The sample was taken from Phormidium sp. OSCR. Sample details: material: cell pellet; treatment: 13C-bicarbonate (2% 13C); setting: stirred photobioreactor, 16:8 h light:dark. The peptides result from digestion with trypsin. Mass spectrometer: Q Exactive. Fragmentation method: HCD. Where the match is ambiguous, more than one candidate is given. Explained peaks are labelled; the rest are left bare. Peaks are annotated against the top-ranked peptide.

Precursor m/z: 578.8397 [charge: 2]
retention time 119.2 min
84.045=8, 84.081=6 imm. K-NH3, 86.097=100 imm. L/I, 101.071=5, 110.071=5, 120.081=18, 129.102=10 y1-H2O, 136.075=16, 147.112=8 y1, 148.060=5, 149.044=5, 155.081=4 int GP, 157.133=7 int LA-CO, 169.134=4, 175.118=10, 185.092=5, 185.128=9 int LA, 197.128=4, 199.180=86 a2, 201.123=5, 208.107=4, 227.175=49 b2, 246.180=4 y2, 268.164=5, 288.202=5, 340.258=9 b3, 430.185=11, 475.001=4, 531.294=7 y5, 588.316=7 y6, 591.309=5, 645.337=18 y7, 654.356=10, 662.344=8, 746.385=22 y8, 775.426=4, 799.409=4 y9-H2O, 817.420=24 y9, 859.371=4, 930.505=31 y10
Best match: LILATGGPGMVK
Reliability: secure
Other contenders: nothing close
Calculated monoisotopic mass: 1155.6686 Da
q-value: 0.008
Protein match: Aldehyde-alcohol dehydrogenase (Osc7112_5389, K9VR00)
Observed mass: 1155.665 Da
Order not shown by the fragments: P8-M10